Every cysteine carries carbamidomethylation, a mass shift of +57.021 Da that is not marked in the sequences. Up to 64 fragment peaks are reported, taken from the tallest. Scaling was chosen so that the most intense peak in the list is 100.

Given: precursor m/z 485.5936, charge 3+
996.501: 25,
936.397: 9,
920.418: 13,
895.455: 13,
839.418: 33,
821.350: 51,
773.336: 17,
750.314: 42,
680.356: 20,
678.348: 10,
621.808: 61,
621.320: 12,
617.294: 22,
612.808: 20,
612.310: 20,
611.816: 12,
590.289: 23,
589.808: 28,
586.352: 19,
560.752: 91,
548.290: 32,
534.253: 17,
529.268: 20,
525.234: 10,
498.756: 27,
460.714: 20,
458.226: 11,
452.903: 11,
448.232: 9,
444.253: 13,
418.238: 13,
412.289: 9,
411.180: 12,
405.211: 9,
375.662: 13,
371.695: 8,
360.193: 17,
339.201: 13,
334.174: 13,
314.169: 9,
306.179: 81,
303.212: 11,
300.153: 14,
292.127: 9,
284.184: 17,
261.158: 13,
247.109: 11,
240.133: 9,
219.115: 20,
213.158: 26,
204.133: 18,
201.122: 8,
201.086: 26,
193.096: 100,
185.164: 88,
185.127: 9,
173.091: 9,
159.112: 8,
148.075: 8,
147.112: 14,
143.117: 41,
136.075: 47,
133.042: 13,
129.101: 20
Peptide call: unidentified
Measured neutral mass: 1453.759 Da

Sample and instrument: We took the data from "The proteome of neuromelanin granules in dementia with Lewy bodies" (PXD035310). Material from Homo sapiens was analysed. Digestion was done with trypsin. Mass spectrometer: Orbitrap Fusion Lumos. Fragmentation method: HCD.